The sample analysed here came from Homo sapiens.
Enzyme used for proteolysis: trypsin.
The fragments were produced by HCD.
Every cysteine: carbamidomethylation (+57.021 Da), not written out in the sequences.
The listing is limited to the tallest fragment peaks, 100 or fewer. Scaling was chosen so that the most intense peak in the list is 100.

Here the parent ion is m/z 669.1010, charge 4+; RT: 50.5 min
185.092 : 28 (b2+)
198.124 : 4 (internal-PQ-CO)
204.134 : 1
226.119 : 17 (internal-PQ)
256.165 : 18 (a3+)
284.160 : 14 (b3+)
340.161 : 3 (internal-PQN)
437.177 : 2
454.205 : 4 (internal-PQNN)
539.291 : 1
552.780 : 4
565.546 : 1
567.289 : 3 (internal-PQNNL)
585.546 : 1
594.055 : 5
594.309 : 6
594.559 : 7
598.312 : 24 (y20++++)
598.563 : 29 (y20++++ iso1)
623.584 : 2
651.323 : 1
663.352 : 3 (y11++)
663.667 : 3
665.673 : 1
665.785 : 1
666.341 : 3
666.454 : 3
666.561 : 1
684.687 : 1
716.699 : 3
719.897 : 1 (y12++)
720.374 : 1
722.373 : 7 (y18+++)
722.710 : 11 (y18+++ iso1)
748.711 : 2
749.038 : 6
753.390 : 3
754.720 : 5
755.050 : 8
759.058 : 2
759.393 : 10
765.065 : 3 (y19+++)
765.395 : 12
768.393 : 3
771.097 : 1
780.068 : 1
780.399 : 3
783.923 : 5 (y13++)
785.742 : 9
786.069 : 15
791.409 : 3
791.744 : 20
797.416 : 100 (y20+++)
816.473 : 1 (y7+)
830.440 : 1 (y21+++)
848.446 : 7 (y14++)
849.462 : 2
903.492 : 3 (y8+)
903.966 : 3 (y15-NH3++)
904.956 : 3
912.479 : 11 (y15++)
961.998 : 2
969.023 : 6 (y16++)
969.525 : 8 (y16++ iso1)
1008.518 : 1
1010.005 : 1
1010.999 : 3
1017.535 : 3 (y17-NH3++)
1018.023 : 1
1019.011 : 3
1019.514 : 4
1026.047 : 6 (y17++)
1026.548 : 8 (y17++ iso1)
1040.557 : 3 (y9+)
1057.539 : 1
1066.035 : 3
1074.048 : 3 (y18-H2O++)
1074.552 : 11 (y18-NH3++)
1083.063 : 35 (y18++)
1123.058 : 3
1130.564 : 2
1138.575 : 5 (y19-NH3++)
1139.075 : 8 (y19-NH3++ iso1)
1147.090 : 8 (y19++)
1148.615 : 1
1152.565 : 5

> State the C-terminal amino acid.
Lysine [K].

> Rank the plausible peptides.
(+42.01)-AAVPQNNLQEQLERHSARTLNNK - confident